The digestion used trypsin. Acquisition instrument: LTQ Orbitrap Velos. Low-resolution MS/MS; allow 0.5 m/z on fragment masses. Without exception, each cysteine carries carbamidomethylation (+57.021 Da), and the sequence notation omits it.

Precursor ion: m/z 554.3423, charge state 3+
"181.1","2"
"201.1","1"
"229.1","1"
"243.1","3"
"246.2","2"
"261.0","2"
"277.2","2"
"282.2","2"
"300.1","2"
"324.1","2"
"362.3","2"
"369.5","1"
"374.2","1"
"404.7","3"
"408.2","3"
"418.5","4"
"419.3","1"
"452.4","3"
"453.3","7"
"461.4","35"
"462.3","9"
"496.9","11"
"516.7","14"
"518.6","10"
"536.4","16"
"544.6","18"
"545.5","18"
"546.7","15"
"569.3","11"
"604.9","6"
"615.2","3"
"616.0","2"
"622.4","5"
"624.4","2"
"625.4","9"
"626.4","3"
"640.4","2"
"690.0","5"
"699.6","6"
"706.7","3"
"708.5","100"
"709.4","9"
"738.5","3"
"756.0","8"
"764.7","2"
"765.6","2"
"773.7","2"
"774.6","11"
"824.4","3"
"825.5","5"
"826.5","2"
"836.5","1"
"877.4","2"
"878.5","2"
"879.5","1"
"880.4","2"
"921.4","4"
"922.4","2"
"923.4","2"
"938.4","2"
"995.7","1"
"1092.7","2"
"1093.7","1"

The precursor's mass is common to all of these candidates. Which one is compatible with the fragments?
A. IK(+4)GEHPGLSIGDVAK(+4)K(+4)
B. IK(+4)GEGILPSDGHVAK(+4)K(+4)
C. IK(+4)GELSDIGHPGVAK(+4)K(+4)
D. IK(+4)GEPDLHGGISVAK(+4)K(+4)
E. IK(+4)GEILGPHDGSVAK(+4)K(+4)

Which one? A, IK(+4)GEHPGLSIGDVAK(+4)K(+4). A count of matched b and y ions gives 23 for A, 10 for B, 10 for C, 9 for D and 9 for E.

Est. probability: 99%
Explained peaks:
m/z 453.3: y4
m/z 625.4: y6 +GD
m/z 738.5: y7 +I
m/z 825.5: y8 +S
m/z 995.7: y10 +GL
m/z 1092.7: y11 +P
m/z 708.5: y14²⁺ +GEH
m/z 774.6: y15²⁺ +K(+4)
m/z 516.7: y15³⁺
m/z 246.2: b2 +IK(+4)
m/z 569.3: b5 +GEH
m/z 362.3: b7²⁺ +PG
m/z 836.5: b8 +L
m/z 518.6: b10²⁺ +SI
m/z 604.9: b12²⁺ +GD
m/z 690.0: b14²⁺ +VA
m/z 756.0: b15²⁺ +K(+4)
m/z 765.6: y15-H2O²⁺
m/z 626.4: y6 isotope
m/z 826.5: y8 isotope